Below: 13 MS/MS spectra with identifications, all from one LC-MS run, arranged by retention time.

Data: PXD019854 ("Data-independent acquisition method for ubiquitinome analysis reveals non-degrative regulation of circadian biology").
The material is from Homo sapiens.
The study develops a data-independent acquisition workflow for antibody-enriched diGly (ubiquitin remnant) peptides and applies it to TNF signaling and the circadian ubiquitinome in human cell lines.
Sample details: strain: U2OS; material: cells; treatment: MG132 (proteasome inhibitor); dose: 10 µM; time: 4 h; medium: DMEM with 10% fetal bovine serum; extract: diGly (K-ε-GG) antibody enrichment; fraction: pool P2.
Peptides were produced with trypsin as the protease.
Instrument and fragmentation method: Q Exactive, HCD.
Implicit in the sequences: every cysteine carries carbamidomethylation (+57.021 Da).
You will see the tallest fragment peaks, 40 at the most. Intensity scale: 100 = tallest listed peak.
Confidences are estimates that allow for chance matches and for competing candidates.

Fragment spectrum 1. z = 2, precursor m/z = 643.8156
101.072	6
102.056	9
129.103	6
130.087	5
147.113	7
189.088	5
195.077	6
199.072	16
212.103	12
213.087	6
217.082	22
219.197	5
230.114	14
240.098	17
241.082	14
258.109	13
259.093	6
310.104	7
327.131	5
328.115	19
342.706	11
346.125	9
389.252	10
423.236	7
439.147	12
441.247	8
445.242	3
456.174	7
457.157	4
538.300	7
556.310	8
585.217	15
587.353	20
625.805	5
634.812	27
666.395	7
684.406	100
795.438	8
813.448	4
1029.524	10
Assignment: QESEEPPTK(gg)K
Chance of being right: 99%
Could also be: nothing close
PTMs: a diglycine remnant of ubiquitin on K9; Precursor mass error: +1.3 ppm; Intensity explained: 87%; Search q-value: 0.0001; Protein: Class E basic helix-loop-helix protein 40 (BHLHE40, O14503)
Ion assignments:
101.072	6	a1
102.056	9	immonium E
129.103	6	y1-H2O
130.087	5	y1-NH3
147.113	7	y1
189.088	5	int. ES-CO
195.077	6	unassigned
199.072	16	int. ES-H2O
212.103	12	unassigned
213.087	6	unassigned
217.082	22	int. ES
219.197	5	unassigned
230.114	14	a2
240.098	17	b2-H2O
241.082	14	b2-NH3
258.109	13	b2
259.093	6	int. EE
310.104	7	unassigned
327.131	5	b3-H2O
328.115	19	b3-NH3
342.706	11	y5^2
346.125	9	int. ESE
389.252	10	y2
423.236	7	int. PTK(gg)-H2O
439.147	12	unassigned
441.247	8	int. PTK(gg)
445.242	3	unassigned
456.174	7	b4-H2O
457.157	4	b4-NH3
538.300	7	int. PPTK(gg)
556.310	8	unassigned
585.217	15	b5-H2O
587.353	20	y4
625.805	5	unassigned
634.812	27	p-H2O^2
666.395	7	y5-H2O
684.406	100	y5
795.438	8	y6-H2O
813.448	4	y6
1029.524	10	y8

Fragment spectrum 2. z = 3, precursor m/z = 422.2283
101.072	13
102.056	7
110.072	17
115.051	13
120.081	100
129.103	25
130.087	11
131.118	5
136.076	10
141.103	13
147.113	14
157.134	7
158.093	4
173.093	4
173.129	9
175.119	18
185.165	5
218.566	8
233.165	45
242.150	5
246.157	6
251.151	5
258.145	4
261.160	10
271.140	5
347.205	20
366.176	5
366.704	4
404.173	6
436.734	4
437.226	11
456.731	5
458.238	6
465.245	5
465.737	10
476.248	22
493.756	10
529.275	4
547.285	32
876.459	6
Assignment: FLQSK(gg)AETAR
Chance of being right: 99%
Could also be: nothing close
PTMs: a diglycine remnant of ubiquitin on K5; Precursor mass error: +4.7 ppm; Intensity explained: 61%; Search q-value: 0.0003; Protein: DNA-directed RNA polymerase III subunit RPC6 (POLR3F, Q9H1D9)
Ion assignments:
101.072	13	immonium Q
102.056	7	immonium E
110.072	17	unassigned
115.051	13	unassigned
120.081	100	immonium F
129.103	25	unassigned
130.087	11	unassigned
131.118	5	unassigned
136.076	10	unassigned
141.103	13	unassigned
147.113	14	unassigned
157.134	7	unassigned
158.093	4	y1-NH3
173.093	4	int. TA
173.129	9	unassigned
175.119	18	y1
185.165	5	unassigned
218.566	8	unassigned
233.165	45	a2
242.150	5	int. LQ
246.157	6	y2
251.151	5	unassigned
258.145	4	unassigned
261.160	10	b2
271.140	5	unassigned
347.205	20	y3
366.176	5	unassigned
366.704	4	unassigned
404.173	6	unassigned
436.734	4	unassigned
437.226	11	unassigned
456.731	5	unassigned
458.238	6	b4-H2O
465.245	5	unassigned
465.737	10	unassigned
476.248	22	b4
493.756	10	y8-H2O^2
529.275	4	y5-H2O
547.285	32	y5
876.459	6	y7

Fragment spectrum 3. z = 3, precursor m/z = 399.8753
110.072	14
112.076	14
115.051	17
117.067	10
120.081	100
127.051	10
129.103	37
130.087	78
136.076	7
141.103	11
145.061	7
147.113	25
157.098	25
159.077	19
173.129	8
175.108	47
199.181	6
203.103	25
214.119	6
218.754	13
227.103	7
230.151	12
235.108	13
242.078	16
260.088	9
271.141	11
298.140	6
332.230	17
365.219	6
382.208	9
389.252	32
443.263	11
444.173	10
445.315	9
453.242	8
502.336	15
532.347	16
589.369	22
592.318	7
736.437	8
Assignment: TTGSDFSLK(gg)K
Chance of being right: 99%
Could also be: nothing close
PTMs: a diglycine remnant of ubiquitin on K9; Precursor mass error: +0.3 ppm; Intensity explained: 68%; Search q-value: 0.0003; Protein: Protein C3orf33 (C3orf33, Q6P1S2)
Ion assignments:
110.072	14	unassigned
112.076	14	unassigned
115.051	17	unassigned
117.067	10	int. GS-CO
120.081	100	immonium F
127.051	10	int. GS-H2O
129.103	37	y1-H2O
130.087	78	y1-NH3
136.076	7	unassigned
141.103	11	unassigned
145.061	7	int. GS
147.113	25	y1
157.098	25	unassigned
159.077	19	int. TG
173.129	8	unassigned
175.108	47	a2
199.181	6	unassigned
203.103	25	b2
214.119	6	unassigned
218.754	13	unassigned
227.103	7	unassigned
230.151	12	unassigned
235.108	13	int. FS
242.078	16	int. GSD-H2O
260.088	9	int. GSD
271.141	11	unassigned
298.140	6	unassigned
332.230	17	unassigned
365.219	6	unassigned
382.208	9	unassigned
389.252	32	y2
443.263	11	int. SLK(gg)
444.173	10	b5-H2O
445.315	9	unassigned
453.242	8	unassigned
502.336	15	y3
532.347	16	unassigned
589.369	22	y4
592.318	7	unassigned
736.437	8	y5

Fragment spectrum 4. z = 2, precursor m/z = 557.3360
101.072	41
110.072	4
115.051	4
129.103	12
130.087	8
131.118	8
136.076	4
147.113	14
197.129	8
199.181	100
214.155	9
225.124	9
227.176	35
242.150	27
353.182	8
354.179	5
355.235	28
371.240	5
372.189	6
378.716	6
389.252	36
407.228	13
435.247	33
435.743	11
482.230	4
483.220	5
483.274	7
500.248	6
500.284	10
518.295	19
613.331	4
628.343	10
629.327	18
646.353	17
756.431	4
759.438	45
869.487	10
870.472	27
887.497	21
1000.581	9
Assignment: ILQLQEK(gg)K
Chance of being right: 99%
Could also be: nothing close
PTMs: a diglycine remnant of ubiquitin on K7; Precursor mass error: +1.9 ppm; Intensity explained: 87%; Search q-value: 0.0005; Protein: Transcription termination factor 2 (TTF2, Q9UNY4)
Ion assignments:
101.072	41	immonium Q
110.072	4	unassigned
115.051	4	unassigned
129.103	12	y1-H2O
130.087	8	y1-NH3
131.118	8	unassigned
136.076	4	unassigned
147.113	14	y1
197.129	8	unassigned
199.181	100	a2
214.155	9	int. LQ-CO
225.124	9	unassigned
227.176	35	b2
242.150	27	int. LQ
353.182	8	unassigned
354.179	5	int. EK(gg)-H2O
355.235	28	b3
371.240	5	y2-H2O
372.189	6	int. EK(gg)
378.716	6	unassigned
389.252	36	y2
407.228	13	unassigned
435.247	33	y6-H2O^2
435.743	11	y6-NH3^2
482.230	4	unassigned
483.220	5	unassigned
483.274	7	unassigned
500.248	6	int. QEK(gg)
500.284	10	y3-H2O
518.295	19	y3
613.331	4	int. LQEK(gg)
628.343	10	y4-H2O
629.327	18	y4-NH3
646.353	17	y4
756.431	4	unassigned
759.438	45	y5
869.487	10	y6-H2O
870.472	27	y6-NH3
887.497	21	y6
1000.581	9	y7

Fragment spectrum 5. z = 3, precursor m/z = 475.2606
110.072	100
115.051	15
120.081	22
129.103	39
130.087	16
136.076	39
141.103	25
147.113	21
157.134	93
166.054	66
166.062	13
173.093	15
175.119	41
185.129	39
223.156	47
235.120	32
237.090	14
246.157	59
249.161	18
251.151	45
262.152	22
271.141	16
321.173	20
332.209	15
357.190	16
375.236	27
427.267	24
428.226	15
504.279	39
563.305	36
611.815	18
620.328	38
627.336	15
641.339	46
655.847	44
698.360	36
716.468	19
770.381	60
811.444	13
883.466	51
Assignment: LANK(gg)IEHELSR
Chance of being right: 99%
Could also be: nothing close
PTMs: a diglycine remnant of ubiquitin on K4; Precursor mass error: +1.4 ppm; Intensity explained: 53%; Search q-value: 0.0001; Protein: Probable JmjC domain-containing histone demethylation protein 2C (JMJD1C, Q15652)
Ion assignments:
110.072	100	immonium H
115.051	15	unassigned
120.081	22	unassigned
129.103	39	unassigned
130.087	16	unassigned
136.076	39	unassigned
141.103	25	unassigned
147.113	21	unassigned
157.134	93	a2
166.054	66	unassigned
166.062	13	unassigned
173.093	15	unassigned
175.119	41	y1
185.129	39	b2
223.156	47	unassigned
235.120	32	unassigned
237.090	14	unassigned
246.157	59	unassigned
249.161	18	unassigned
251.151	45	unassigned
262.152	22	y2
271.141	16	unassigned
321.173	20	y5^2
332.209	15	unassigned
357.190	16	int. NK(gg)
375.236	27	y3
427.267	24	unassigned
428.226	15	int. ANK(gg)
504.279	39	y4
563.305	36	y8^2
611.815	18	y9-NH3^2
620.328	38	y9^2
627.336	15	unassigned
641.339	46	y5
655.847	44	y10^2
698.360	36	unassigned
716.468	19	unassigned
770.381	60	y6
811.444	13	unassigned
883.466	51	y7

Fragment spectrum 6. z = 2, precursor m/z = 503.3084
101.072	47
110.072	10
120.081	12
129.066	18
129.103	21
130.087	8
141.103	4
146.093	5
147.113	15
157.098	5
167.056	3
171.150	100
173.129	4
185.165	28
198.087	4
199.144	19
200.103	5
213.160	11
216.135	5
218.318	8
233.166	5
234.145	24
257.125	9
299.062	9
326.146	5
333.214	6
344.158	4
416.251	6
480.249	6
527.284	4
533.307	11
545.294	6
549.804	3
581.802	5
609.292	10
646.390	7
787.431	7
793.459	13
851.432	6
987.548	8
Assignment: VIFLSK(gg)GK
Chance of being right: 99%
Could also be: nothing close
PTMs: a diglycine remnant of ubiquitin on K6; Precursor mass error: +0.4 ppm; Intensity explained: 26%; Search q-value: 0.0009; Protein: WW domain-binding protein 2 (WBP2, Q969T9)
Ion assignments:
101.072	47	unassigned
110.072	10	unassigned
120.081	12	immonium F
129.066	18	unassigned
129.103	21	y1-H2O
130.087	8	y1-NH3
141.103	4	unassigned
146.093	5	unassigned
147.113	15	y1
157.098	5	unassigned
167.056	3	unassigned
171.150	100	unassigned
173.129	4	unassigned
185.165	28	a2
198.087	4	unassigned
199.144	19	unassigned
200.103	5	unassigned
213.160	11	b2
216.135	5	unassigned
218.318	8	unassigned
233.166	5	unassigned
234.145	24	unassigned
257.125	9	unassigned
299.062	9	unassigned
326.146	5	unassigned
333.214	6	unassigned
344.158	4	unassigned
416.251	6	unassigned
480.249	6	unassigned
527.284	4	unassigned
533.307	11	y4
545.294	6	unassigned
549.804	3	unassigned
581.802	5	unassigned
609.292	10	unassigned
646.390	7	y5
787.431	7	unassigned
793.459	13	y6
851.432	6	unassigned
987.548	8	unassigned

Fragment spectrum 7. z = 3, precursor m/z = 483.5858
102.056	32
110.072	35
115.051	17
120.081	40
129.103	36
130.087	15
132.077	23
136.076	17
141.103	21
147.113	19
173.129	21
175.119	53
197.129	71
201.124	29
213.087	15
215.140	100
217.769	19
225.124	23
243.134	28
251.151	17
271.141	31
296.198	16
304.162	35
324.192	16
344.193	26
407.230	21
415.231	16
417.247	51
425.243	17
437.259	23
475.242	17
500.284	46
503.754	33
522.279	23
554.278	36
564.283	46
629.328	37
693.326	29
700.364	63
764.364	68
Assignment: ELVTK(gg)AEM(ox)LER
Chance of being right: 99%
Could also be: nothing close
PTMs: a diglycine remnant of ubiquitin on K5 and oxidation on M8; Precursor mass error: +1.0 ppm; Intensity explained: 65%; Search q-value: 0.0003; Protein: Melanoma-associated antigen 4 (MAGEA4, P43358)
Ion assignments:
102.056	32	a1
110.072	35	unassigned
115.051	17	unassigned
120.081	40	unassigned
129.103	36	unassigned
130.087	15	unassigned
132.077	23	unassigned
136.076	17	unassigned
141.103	21	unassigned
147.113	19	unassigned
173.129	21	int. VT-CO
175.119	53	y1
197.129	71	unassigned
201.124	29	int. VT
213.087	15	unassigned
215.140	100	a2
217.769	19	unassigned
225.124	23	b2-H2O
243.134	28	b2
251.151	17	unassigned
271.141	31	unassigned
296.198	16	unassigned
304.162	35	y2
324.192	16	b3-H2O
344.193	26	int. TK(gg)
407.230	21	unassigned
415.231	16	int. TK(gg)A
417.247	51	y3
425.243	17	b4-H2O
437.259	23	unassigned
475.242	17	unassigned
500.284	46	y4-CH4SO
503.754	33	y7^2
522.279	23	y8-CH4SO^2
554.278	36	y8^2
564.283	46	y4
629.328	37	y5-CH4SO
693.326	29	y5
700.364	63	y6-CH4SO
764.364	68	y6

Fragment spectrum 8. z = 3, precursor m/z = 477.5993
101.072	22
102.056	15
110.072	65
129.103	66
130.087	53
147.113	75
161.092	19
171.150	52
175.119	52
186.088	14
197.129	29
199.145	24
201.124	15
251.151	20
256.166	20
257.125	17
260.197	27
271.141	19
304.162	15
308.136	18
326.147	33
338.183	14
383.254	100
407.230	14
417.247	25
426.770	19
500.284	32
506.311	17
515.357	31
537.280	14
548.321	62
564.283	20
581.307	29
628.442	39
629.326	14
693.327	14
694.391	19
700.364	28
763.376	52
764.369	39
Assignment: VVINK(gg)PESAGFR
Chance of being right: 90%
Could also be: nothing close
PTMs: a diglycine remnant of ubiquitin on K5; Precursor mass error: +5.8 ppm; Intensity explained: 17%; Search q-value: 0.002; Protein: Centrosome-associated protein ALMS1 (ALMS1, Q8TCU4)
Ion assignments:
101.072	22	unassigned
102.056	15	immonium E
110.072	65	unassigned
129.103	66	unassigned
130.087	53	unassigned
147.113	75	unassigned
161.092	19	unassigned
171.150	52	a2
175.119	52	y1
186.088	14	unassigned
197.129	29	unassigned
199.145	24	b2
201.124	15	unassigned
251.151	20	unassigned
256.166	20	unassigned
257.125	17	unassigned
260.197	27	unassigned
271.141	19	unassigned
304.162	15	unassigned
308.136	18	unassigned
326.147	33	unassigned
338.183	14	unassigned
383.254	100	unassigned
407.230	14	unassigned
417.247	25	unassigned
426.770	19	unassigned
500.284	32	unassigned
506.311	17	unassigned
515.357	31	unassigned
537.280	14	y5
548.321	62	unassigned
564.283	20	unassigned
581.307	29	unassigned
628.442	39	unassigned
629.326	14	unassigned
693.327	14	unassigned
694.391	19	unassigned
700.364	28	unassigned
763.376	52	y7
764.369	39	unassigned
Probable second peptide in the scan: TSHLAALLK [z=2] - 147.113 = y1, 260.197 = y2, 326.147 = b3, 515.357 = y5, 581.307 = b6, 628.442 = y6, 694.391 = b7

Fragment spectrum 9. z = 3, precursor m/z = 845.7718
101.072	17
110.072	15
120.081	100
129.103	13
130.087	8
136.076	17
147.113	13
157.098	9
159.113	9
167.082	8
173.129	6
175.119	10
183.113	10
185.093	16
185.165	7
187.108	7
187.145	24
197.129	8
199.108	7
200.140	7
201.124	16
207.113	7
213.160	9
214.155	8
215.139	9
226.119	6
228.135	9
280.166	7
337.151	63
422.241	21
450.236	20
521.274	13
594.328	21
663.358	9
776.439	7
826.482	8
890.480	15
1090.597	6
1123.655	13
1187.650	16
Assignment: EPQIAK(gg)DFASFPSINLQQM(ox)LK
Chance of being right: 90%
Could also be: nothing close
PTMs: a diglycine remnant of ubiquitin on K6 and oxidation on M19; Precursor mass error: +3.8 ppm; Intensity explained: 74%; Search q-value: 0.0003; Protein: Protein O-glucosyltransferase 3 (POGLUT3, Q7Z4H8)
Ion assignments:
101.072	17	immonium Q
110.072	15	unassigned
120.081	100	immonium F
129.103	13	y1-H2O
130.087	8	y1-NH3
136.076	17	unassigned
147.113	13	y1
157.098	9	int. PS-CO
159.113	9	unassigned
167.082	8	int. PS-H2O
173.129	6	int. SI-CO
175.119	10	unassigned
183.113	10	int. SI-H2O
185.093	16	int. PS
185.165	7	unassigned
187.108	7	unassigned
187.145	24	unassigned
197.129	8	unassigned
199.108	7	a2
200.140	7	int. IN-CO
201.124	16	int. SI
207.113	7	unassigned
213.160	9	unassigned
214.155	8	unassigned
215.139	9	unassigned
226.119	6	int. PQ
228.135	9	int. IN
280.166	7	unassigned
337.151	63	b3-H2O
422.241	21	unassigned
450.236	20	b4-H2O
521.274	13	b5-H2O
594.328	21	y10^2
663.358	9	y5
776.439	7	y6
826.482	8	y7-CH4SO
890.480	15	y7
1090.597	6	y9
1123.655	13	y10-CH4SO
1187.650	16	y10

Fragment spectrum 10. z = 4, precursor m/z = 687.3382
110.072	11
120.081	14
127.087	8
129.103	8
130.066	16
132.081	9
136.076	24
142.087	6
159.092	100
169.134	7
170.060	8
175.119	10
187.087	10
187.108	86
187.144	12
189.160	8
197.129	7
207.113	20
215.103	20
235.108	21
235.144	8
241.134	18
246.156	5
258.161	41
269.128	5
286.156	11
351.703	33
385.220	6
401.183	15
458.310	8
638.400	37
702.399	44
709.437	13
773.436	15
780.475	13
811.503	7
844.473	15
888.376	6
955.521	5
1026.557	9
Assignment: DVWVYDTLHEEWSK(gg)AAPM(ox)LVAR
Chance of being right: 90%
Could also be: nothing close
PTMs: a diglycine remnant of ubiquitin on K14 and oxidation on M18; Precursor mass error: +0.6 ppm; Intensity explained: 71%; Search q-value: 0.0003; Protein: Ectoderm-neural cortex protein 1 (ENC1, O14682)
Ion assignments:
110.072	11	immonium H
120.081	14	unassigned
127.087	8	unassigned
129.103	8	unassigned
130.066	16	unassigned
132.081	9	unassigned
136.076	24	immonium Y
142.087	6	unassigned
159.092	100	immonium W
169.134	7	unassigned
170.060	8	unassigned
175.119	10	y1
187.087	10	unassigned
187.108	86	a2
187.144	12	unassigned
189.160	8	unassigned
197.129	7	unassigned
207.113	20	unassigned
215.103	20	b2
235.108	21	unassigned
235.144	8	unassigned
241.134	18	unassigned
246.156	5	y2
258.161	41	int. VW-CO
269.128	5	unassigned
286.156	11	int. VW
351.703	33	y6^2
385.220	6	int. K(gg)AA
401.183	15	b3
458.310	8	y4
638.400	37	y6-CH4SO
702.399	44	y6
709.437	13	y7-CH4SO
773.436	15	y7
780.475	13	y8-CH4SO
811.503	7	unassigned
844.473	15	y8
888.376	6	unassigned
955.521	5	unassigned
1026.557	9	unassigned

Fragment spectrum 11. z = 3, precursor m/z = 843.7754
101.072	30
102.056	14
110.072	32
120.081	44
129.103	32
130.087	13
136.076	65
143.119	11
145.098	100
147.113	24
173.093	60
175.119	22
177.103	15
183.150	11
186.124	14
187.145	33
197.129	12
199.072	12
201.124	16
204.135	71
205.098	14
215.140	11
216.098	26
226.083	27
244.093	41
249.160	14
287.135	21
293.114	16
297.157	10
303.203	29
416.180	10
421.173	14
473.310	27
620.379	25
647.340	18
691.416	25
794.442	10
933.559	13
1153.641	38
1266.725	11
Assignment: TANEGGSLLYEQLGYK(gg)AFGLVGK
Chance of being right: 99%
Could also be: nothing close
PTMs: a diglycine remnant of ubiquitin on K16; Precursor mass error: +5.2 ppm; Intensity explained: 81%; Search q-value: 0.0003; Protein: Sodium-coupled neutral amino acid symporter 2 (SLC38A2, Q96QD8)
Ion assignments:
101.072	30	immonium Q
102.056	14	immonium E
110.072	32	unassigned
120.081	44	immonium F
129.103	32	y1-H2O
130.087	13	y1-NH3
136.076	65	immonium Y
143.119	11	unassigned
145.098	100	a2
147.113	24	y1
173.093	60	b2
175.119	22	unassigned
177.103	15	int. FG-CO
183.150	11	unassigned
186.124	14	y2-H2O
187.145	33	unassigned
197.129	12	unassigned
199.072	12	unassigned
201.124	16	int. SL
204.135	71	y2
205.098	14	int. FG
215.140	11	unassigned
216.098	26	int. NE-CO
226.083	27	int. NE-H2O
244.093	41	int. NE
249.160	14	unassigned
287.135	21	b3
293.114	16	int. YE
297.157	10	unassigned
303.203	29	y3
416.180	10	b4
421.173	14	int. YEQ
473.310	27	y5
620.379	25	y6
647.340	18	unassigned
691.416	25	y7
794.442	10	unassigned
933.559	13	y8
1153.641	38	y10
1266.725	11	y11

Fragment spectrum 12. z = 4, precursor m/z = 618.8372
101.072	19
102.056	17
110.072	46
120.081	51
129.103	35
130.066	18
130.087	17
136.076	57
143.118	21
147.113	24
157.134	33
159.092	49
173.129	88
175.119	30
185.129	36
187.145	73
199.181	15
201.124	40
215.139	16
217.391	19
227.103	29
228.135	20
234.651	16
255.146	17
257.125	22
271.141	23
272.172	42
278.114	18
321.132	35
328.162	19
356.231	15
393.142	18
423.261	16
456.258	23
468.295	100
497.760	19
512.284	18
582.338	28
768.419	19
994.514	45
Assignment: IAAGQAVEAIVK(gg)NVPEWNPVPR
Chance of being right: 90%
Could also be: nothing close
PTMs: a diglycine remnant of ubiquitin on K12; Precursor mass error: -3.6 ppm; Intensity explained: 44%; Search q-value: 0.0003; Protein: TATA-binding protein-associated factor 172 (BTAF1, O14981)
Ion assignments:
101.072	19	immonium Q
102.056	17	immonium E
110.072	46	unassigned
120.081	51	unassigned
129.103	35	unassigned
130.066	18	unassigned
130.087	17	unassigned
136.076	57	unassigned
143.118	21	unassigned
147.113	24	unassigned
157.134	33	a2
159.092	49	immonium W
173.129	88	unassigned
175.119	30	y1
185.129	36	b2
187.145	73	unassigned
199.181	15	unassigned
201.124	40	unassigned
215.139	16	unassigned
217.391	19	unassigned
227.103	29	unassigned
228.135	20	unassigned
234.651	16	y4^2
255.146	17	y2-NH3
257.125	22	int. AGQ
271.141	23	unassigned
272.172	42	y2
278.114	18	unassigned
321.132	35	unassigned
328.162	19	int. AAGQ
356.231	15	unassigned
393.142	18	unassigned
423.261	16	unassigned
456.258	23	int. VK(gg)N
468.295	100	y4
497.760	19	y8^2
512.284	18	b6
582.338	28	y5
768.419	19	y6
994.514	45	y8

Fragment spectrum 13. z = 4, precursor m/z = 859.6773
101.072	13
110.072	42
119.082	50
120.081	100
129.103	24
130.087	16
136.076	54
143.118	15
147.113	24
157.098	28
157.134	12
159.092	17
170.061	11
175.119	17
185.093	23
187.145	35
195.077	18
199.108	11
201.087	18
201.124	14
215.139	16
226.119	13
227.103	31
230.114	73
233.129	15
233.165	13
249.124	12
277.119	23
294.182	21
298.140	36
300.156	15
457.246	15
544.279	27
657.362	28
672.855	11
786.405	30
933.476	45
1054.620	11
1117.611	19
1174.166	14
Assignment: SPSTGLYDNLEK(gg)YHLPYPEAIFEISYFK
Chance of being right: 90%
Could also be: nothing close
PTMs: a diglycine remnant of ubiquitin on K12; Precursor mass error: +2.6 ppm; Intensity explained: 62%; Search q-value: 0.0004; Protein: NAD-dependent protein deacetylase sirtuin-2 (SIRT2, Q8IXJ6)
Ion assignments:
101.072	13	unassigned
110.072	42	immonium H
119.082	50	unassigned
120.081	100	immonium F
129.103	24	y1-H2O
130.087	16	y1-NH3
136.076	54	immonium Y
143.118	15	unassigned
147.113	24	y1
157.098	28	a2
157.134	12	unassigned
159.092	17	unassigned
170.061	11	unassigned
175.119	17	unassigned
185.093	23	b2
187.145	35	unassigned
195.077	18	unassigned
199.108	11	int. PE-CO
201.087	18	int. EA
201.124	14	int. IS
215.139	16	unassigned
226.119	13	unassigned
227.103	31	int. PE
230.114	73	unassigned
233.129	15	unassigned
233.165	13	unassigned
249.124	12	int. FE-CO
277.119	23	int. FE
294.182	21	y2
298.140	36	int. PEA
300.156	15	unassigned
457.246	15	y3
544.279	27	y4
657.362	28	y5
672.855	11	unassigned
786.405	30	y6
933.476	45	y7
1054.620	11	unassigned
1117.611	19	unassigned
1174.166	14	unassigned